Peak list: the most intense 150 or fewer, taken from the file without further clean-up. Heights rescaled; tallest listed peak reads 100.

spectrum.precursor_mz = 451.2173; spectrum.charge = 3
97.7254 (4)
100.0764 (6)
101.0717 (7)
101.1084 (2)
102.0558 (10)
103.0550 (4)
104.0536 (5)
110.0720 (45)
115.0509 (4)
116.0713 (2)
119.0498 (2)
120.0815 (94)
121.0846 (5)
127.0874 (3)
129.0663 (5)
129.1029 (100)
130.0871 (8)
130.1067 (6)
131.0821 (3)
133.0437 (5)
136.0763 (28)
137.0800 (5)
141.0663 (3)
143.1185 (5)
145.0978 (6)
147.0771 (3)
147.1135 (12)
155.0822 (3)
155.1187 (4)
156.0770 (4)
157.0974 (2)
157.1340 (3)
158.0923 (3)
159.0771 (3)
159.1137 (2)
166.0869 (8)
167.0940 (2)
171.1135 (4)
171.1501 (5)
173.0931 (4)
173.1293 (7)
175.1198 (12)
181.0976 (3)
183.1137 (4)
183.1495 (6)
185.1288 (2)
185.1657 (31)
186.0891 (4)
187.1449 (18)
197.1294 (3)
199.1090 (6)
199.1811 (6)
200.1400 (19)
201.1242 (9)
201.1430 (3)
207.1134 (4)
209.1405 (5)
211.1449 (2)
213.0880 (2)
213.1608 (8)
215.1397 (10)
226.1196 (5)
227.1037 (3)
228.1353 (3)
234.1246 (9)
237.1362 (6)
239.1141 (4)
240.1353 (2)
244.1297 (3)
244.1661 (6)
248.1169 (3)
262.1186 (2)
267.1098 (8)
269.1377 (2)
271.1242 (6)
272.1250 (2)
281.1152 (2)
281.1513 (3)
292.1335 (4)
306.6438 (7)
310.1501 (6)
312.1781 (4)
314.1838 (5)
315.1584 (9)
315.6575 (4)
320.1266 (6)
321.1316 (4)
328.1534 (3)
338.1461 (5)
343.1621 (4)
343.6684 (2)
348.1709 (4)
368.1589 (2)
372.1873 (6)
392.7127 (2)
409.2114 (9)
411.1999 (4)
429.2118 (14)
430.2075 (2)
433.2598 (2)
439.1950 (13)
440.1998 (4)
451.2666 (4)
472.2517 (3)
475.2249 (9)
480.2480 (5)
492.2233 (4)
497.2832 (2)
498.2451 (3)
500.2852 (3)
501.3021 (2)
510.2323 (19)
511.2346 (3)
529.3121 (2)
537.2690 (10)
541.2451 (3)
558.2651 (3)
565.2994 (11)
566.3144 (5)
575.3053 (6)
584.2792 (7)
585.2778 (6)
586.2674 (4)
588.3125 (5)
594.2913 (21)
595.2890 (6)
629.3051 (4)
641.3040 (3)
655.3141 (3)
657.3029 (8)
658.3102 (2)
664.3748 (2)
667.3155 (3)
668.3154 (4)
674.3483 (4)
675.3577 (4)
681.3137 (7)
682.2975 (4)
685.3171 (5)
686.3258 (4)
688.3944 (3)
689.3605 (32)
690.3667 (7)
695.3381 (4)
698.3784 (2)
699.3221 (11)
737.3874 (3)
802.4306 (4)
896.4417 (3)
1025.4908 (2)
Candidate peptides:
1) ATHEAFTGGAKDF: 99%
Mods: none | Elemental formula: C60H86N16O20 | Monoisotopic mass: 1350.6204 Da | Precursor error: +7.1 ppm | Intensity explained: 31% | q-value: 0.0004 | From protein: Protein disulfide-isomerase (NEMVEDRAFT_v1g118540, A7SHH5) | Protein positions: 266-278 | Taxon: Nematostella vectensis | Neutral mass: 1350.630 Da | Peptide ends: one end was not made by the enzyme
Fragment assignments: 101.1084 (imm K) | 102.0558 (imm E) | 110.0720 (imm H) | 120.0815 (imm F) | 121.0846 (imm F isotope) | 145.0978 (a2+) | 155.0822 (b2-H2O+) | 166.0869 (y1+) | 173.0931 (b2+) | 186.0891 (int(GGA)) | 269.1377 (y5++) | 281.1152 (y2+) | 310.1501 (b3+) | 314.1838 (int(GGAK)) | 338.1461 (int(HEA)) | 348.1709 (y7++) | 368.1589 (int(THE)) | 372.1873 (int(GAKD)) | 409.2114 (y3+) | 411.1999 (a4+) | 439.1950 (b4+) | 440.1998 (b4+ isotope) | 480.2480 (y4+) | 492.2233 (b5-H2O+) | 510.2323 (b5+) | 511.2346 (b5+ isotope) | 537.2690 (y5+) | 594.2913 (y6+) | 595.2890 (y6+ isotope) | 629.3051 (a6+) | 657.3029 (b6+) | 658.3102 (b6+ isotope) | 695.3381 (y7+)

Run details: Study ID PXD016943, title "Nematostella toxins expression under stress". The specimen is from Nematostella vectensis. Experimental condition: material: whole polyps (3 females pooled); strain: North Carolina population; treatment: control (20 °C, normal conditions). Digestion enzyme: trypsin. Instrument and fragmentation method: Q Exactive, HCD.